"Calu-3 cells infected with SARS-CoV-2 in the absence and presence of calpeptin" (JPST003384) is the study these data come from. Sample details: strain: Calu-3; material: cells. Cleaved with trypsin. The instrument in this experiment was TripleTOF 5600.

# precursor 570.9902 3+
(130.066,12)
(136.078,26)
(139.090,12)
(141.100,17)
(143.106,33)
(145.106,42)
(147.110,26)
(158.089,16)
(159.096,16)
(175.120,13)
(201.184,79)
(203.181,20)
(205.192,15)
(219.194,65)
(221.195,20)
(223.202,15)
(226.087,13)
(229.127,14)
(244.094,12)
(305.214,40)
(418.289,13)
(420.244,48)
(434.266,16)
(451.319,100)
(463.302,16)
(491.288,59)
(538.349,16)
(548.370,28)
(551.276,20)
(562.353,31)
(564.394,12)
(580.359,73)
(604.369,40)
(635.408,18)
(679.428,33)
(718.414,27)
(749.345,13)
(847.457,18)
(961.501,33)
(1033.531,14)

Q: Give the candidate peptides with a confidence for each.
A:
* (itraq8)-WLNENAVEK(itraq8): 0.99

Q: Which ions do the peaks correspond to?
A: y1 at 451.319, y2 at 580.359, y3 at 679.428, b1 at 491.288, b2 at 604.369, b3 at 718.414, b4 at 847.457, b5 at 961.501, y2-18 at 562.353, a1 at 463.302, whole tag at 305.214

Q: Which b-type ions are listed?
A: b1, b2, b3, b4 and b5.

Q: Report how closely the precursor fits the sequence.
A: The error is -4.3 ppm, given a calculated m/z of 570.9927.

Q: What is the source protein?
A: Adenosylhomocysteinase (AHCY, P23526), residues 310 to 318.